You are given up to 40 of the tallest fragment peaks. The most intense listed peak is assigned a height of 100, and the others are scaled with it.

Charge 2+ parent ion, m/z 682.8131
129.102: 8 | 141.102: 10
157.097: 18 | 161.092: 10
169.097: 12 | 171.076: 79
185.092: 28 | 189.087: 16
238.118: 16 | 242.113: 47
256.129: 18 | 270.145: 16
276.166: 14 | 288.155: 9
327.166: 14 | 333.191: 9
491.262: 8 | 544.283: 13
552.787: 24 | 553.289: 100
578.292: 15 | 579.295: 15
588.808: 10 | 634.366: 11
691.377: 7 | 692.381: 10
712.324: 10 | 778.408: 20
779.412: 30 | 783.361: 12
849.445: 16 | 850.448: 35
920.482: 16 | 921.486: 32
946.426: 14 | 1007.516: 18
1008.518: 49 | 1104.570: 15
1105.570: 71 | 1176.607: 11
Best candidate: SSLMYAYASDTR
ID confidence: 90%
Formula: C58H89N15O21S
Error: +2.8 ppm
Intensity explained: 8%
Protein match: Predicted cell surface protein homologous to bacterial outer membrane proteins (A0A0F7SNX7)
Protein positions: 308-319
Measured neutral mass: 1363.612 Da
Fragment matches:
270.145 b3-H2O+
276.166 y2+
946.426 y8+
783.361 y7+
712.324 y6+
288.155 b3+
Looks chimeric with: TSAPSAASLSGTWK [z=2] - b2+ 189.087, y2+ 333.191, y4+ 491.262, y5+ 578.292, y6+ 691.377, y7+ 778.408, y8+ 849.445, y9+ 920.482, y10+ 1007.516, y11+ 1104.570

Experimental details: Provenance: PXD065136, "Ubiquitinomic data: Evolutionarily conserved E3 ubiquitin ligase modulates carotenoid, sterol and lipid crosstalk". The sample under study is from Phaffia rhodozyma. Sample details: strain: CBS 6938; material: cells; time: 12 h culture; extract: K-ε-GG ubiquitin remnant peptide enrichment. For digestion, trypsin was used. Setup: Q Exactive HF-X, HCD.